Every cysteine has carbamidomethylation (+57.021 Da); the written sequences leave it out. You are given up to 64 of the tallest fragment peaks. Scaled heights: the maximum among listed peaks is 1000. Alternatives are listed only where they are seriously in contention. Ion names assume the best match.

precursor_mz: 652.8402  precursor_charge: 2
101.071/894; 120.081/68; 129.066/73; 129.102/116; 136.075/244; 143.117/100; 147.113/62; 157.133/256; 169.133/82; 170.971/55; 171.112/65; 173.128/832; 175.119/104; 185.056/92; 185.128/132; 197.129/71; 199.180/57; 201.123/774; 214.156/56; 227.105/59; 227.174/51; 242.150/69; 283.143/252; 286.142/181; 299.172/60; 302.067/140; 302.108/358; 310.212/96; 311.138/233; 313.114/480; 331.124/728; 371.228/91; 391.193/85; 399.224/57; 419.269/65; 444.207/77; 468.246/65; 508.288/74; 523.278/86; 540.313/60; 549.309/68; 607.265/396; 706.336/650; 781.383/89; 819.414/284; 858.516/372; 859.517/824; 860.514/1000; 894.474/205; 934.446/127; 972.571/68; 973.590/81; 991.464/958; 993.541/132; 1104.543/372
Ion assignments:
* 175.119 = y1+
* 391.193 = y3+
* 607.265 = y5+
* 706.336 = y6+
* 819.414 = y7+
* 934.446 = y8+
* 991.464 = y9+
* 1104.543 = y10+
* 201.123 = b2+
* 371.228 = b4+
* 468.246 = b5-H2O+
* 173.128 = a2+
* 286.142 = internal IGD
* 399.224 = internal LIGD
Proposed peptide: SLIGDIVTDSER
How sure: 0.99
Runners-up: none
PTMs: none; Theoretical neutral mass: 1303.6620 Da; Precursor mass error: +3.0 ppm; Intensity explained: 38%; Cleavages seen: 8 of 11; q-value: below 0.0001; Organism: Liquorilactobacillus hordei; Neutral mass: 1303.666 Da; Residues whose order the peaks leave open: S1-L2, T8-D9, S10-E11
Further peaks fit a co-eluting peptide: DSQIPVLMLSAK (2+, m/z 651.36): y1+ 147.113, b3+ 331.124, b4+ 444.207, y5+ 549.309, y8+ 858.516

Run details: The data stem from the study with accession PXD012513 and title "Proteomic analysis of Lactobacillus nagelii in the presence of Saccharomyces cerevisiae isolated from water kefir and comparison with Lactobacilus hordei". Sample details: organism: Liquorilactobacillus hordei; strain: TMW 1.1822; material: whole culture cells; treatment: none (single culture); time: 10 hour; medium: water kefir medium. enzyme=trypsin. Fragmentation: HCD; instrument: Q Exactive HF.